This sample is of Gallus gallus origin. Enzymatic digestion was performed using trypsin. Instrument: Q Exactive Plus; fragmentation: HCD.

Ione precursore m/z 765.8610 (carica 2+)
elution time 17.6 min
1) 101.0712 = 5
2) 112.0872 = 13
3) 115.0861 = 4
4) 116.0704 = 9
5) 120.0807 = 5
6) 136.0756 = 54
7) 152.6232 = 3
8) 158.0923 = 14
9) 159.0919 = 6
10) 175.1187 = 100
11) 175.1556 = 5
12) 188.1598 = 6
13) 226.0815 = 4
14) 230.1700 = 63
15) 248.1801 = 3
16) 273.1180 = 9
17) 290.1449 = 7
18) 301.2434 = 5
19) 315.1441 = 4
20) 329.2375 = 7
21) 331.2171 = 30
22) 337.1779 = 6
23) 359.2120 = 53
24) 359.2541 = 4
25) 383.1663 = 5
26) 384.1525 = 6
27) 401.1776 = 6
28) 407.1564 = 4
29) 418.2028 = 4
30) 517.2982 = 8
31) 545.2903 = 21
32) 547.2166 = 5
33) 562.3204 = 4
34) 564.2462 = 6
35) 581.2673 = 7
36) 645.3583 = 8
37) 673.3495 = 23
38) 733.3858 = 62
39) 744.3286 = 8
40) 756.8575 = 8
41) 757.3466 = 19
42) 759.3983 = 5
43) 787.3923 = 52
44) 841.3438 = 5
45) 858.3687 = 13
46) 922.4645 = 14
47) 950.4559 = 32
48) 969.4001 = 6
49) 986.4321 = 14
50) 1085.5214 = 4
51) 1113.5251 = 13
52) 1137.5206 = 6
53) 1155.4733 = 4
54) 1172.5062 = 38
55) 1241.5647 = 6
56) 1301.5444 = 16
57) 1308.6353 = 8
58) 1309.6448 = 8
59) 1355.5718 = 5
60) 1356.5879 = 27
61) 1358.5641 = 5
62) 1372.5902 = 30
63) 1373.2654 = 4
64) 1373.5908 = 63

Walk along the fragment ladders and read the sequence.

Precursor m/z 765.8610 at 2+ works out to 1529.707 Da neutral mass.

y series, read from the C-terminus, beginning at water plus a proton (19.018):
y1 175.1187: +156.1009 = R
y2 290.1449: +115.0262 = D
y3 418.2028: +128.0579 = Q
y4 581.2673: +163.0645 = Y
y5 744.3286: +163.0613 = Y
y6 858.3687: +114.0401 = N
y7 986.4321: +128.0634 = Q
y8 1172.5062: +186.0741 = W
Subtract the last y ion from the whole peptide (MH+): 358.21 = E with the terminal +229.16

b-ion series, N-terminus onward, starting at 1.007 (a proton):
b1 359.2120: +358.2047 = E with the terminal +229.16
b2 545.2903: +186.0783 = W
b3 673.3495: +128.0592 = Q
b4 787.3923: +114.0428 = N
b5 950.4559: +163.0636 = Y
b6 1113.5251: +163.0692 = Y
b7 1241.5647: +128.0396 = Q
Final b -> MH+ less water: 271.14 = a gap that may be D + R (this step gives no order)

The sequence assigned to this spectrum is (tmt)-EWQNYYQDR, and its computed mass is 1529.710 Da.

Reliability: very high
Explained peaks: {"175.1187": "y1", "230.1700": "whole tag", "136.0756": "imm Y", "359.2120": "b1", "787.3923": "b4", "1172.5062": "y8", "950.4559": "b5", "331.2171": "a1", "673.3495": "b3", "545.2903": "b2", "757.3466": "p-NH3++", "922.4645": "a5", "986.4321": "y7", "158.0923": "y1-NH3", "858.3687": "y6", "1113.5251": "b6", "112.0872": "imm R-NH3", "273.1180": "y2-NH3", "517.2982": "a2", "645.3583": "a3", "744.3286": "y5", "756.8575": "p-H2O++", "581.2673": "y4", "290.1449": "y2", "969.4001": "y7-NH3", "401.1776": "y3-NH3", "1241.5647": "b7", "159.0919": "imm W", "759.3983": "a4", "841.3438": "y6-NH3", "101.0712": "imm Q", "315.1441": "internal-WQ", "1155.4733": "y8-NH3", "1085.5214": "a6", "407.1564": "internal-YQD", "418.2028": "y3"}